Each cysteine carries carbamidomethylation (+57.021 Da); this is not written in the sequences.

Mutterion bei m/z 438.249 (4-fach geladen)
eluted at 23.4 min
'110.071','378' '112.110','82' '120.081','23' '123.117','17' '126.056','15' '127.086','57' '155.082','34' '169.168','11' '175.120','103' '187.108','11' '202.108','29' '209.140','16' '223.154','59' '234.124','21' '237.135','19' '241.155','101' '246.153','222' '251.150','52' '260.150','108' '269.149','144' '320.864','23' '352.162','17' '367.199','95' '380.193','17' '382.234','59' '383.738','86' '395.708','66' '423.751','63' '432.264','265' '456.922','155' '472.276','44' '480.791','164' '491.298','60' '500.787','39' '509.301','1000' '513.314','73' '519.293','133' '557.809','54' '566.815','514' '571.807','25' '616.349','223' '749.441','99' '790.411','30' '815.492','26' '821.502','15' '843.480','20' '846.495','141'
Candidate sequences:
1. (+26)-LELHVDGPPPRPQLR (prob. 0.85)
2. something else (prob. 0.15)
Bond coverage: 10 of 14 | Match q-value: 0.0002 | Species: Homo sapiens | Order taken from the database: L1-E2, P10-R11, P12-L14
Peaks accounted for: 175.12 [y1 +R]; 513.31 [y4 +PQL]; 383.74 [y6^2 +PR]; 432.26 [y7^2 +P]; 480.79 [y8^2 +P]; 320.86 [y8^3]; 509.30 [y9^2 +G]; 566.82 [y10^2 +D]; 616.35 [y11^2 +V]; 456.92 [y12^3 +H]; 269.15 [b2 +(+26)-LE]; 382.23 [b3 +L]; 519.29 [b4 +H]; 260.15 [b4^2]; 367.20 [b6^2 +VD]; 790.41 [b7 +G]; 395.71 [b7^2]; 749.44 [y6-NH3]; 846.50 [y7-NH3]; 423.75 [y7-NH3^2]; 472.28 [y8-NH3^2]; 500.79 [y9-NH3^2]; 557.81 [y10-H2O^2]; 112.11 [a1]; 241.16 [a2]; 491.30 [a4]; 127.09 [int(GP-CO)]; 155.08 [int(GP)]; 209.14 [int(HV-CO)]; 223.15 [int(LH-CO)]; 237.14 [int(HV)]; 251.15 [int(LH)]; 352.16 [int(HVD)]; 380.19 [int(ELH)]; 110.07 [imm. H]

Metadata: The analysed material came from Homo sapiens. The study tests whether human amniotic fluid glycoproteins bind the macrophage galactose-type C-type lectin (MGL, CLEC10A), a possible immunoregulatory route during pregnancy. Amniotic fluid proteins were isolated by MGL pull-down and by the GalNAc-binding lectins WFL and VVL, and identified by LC-MS/MS. MGL-isolated proteins were also separated by gel into fractions. Sample conditions: material: amniotic fluid. The peptides come from proteins digested with trypsin. Run on Orbitrap Exploris 480.